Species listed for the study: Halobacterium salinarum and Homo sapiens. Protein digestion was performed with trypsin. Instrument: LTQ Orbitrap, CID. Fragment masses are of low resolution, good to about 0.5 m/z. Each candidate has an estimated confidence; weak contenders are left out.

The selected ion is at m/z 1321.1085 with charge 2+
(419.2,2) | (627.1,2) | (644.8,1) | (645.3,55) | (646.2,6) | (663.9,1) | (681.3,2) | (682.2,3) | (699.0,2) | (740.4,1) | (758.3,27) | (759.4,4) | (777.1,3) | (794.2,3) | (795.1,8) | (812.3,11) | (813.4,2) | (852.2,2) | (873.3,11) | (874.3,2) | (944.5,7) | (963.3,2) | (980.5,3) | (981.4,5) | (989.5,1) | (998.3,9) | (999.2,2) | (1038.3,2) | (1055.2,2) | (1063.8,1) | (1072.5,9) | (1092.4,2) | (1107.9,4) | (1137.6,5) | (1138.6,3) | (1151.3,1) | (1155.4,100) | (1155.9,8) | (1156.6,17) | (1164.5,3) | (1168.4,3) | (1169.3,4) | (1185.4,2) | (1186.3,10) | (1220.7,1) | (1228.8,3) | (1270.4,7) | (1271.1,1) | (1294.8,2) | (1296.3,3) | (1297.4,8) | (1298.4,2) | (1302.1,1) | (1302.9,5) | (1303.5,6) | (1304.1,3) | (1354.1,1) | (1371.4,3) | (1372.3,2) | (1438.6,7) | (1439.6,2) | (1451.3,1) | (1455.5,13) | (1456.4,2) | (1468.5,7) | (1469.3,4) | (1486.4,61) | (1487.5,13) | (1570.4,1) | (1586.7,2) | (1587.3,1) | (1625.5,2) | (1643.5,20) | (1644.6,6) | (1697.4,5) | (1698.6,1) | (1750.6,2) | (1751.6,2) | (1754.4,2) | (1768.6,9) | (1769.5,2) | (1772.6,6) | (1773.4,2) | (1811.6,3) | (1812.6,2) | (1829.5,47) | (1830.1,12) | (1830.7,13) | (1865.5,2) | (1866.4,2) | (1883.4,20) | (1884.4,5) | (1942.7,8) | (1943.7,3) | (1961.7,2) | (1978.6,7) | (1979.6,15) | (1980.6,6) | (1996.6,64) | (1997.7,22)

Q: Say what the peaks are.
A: 1155.4 y10; 1996.6 b20; 1486.4 b15; 645.3 y5; 1829.5 y17; 758.3 y6; 1997.7 b20+i; 1883.4 b19; 1643.5 y15; 1979.6 b20-NH3; 1487.5 b15+i; 1455.5 y13; 812.3 b8; 873.3 y7; 1186.3 b12; 1072.5 y20^2; 1768.6 b18; 998.3 b10; 795.1 b8-NH3; 1942.7 y18; 1297.4 b13-NH3; 944.5 y8; 1438.6 y13-NH3; 1270.4 y11; 1468.5 b15-H2O; 1980.6 b20-NH3+i; 646.2 y5+i; 1644.6 y15+i; 1772.6 y16; 981.4 b10-NH3; 1884.4 b19+i; 1169.3 b12-NH3; 759.4 y6+i; 1107.9 y21^2; 1469.3 b15-H2O+i; 1296.3 b13-H2O; 1168.4 b12-H2O; 1811.6 y17-H2O; 794.2 b8-H2O; 1228.8 y23^2; 682.2 b7-NH3; 1164.5 y22^2; 1371.4 b14; 1943.7 y18+i; 980.5 b10-H2O; 1586.7 y14; 852.2 b9-NH3; 1750.6 b18-H2O; 419.2 y3; 1456.4 y13+i; 999.2 b10+i; 627.1 y5-H2O; 813.4 b8+i; 1055.2 b11; 1372.3 b14+i; 1439.6 y13-NH3+i; 874.3 y7+i; 1298.4 b13-NH3+i; 1773.4 y16+i; 1769.5 b18+i

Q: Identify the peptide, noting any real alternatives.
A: LAEIASNIGEGMQGDPNADLPEDER
Posterior probability: 99%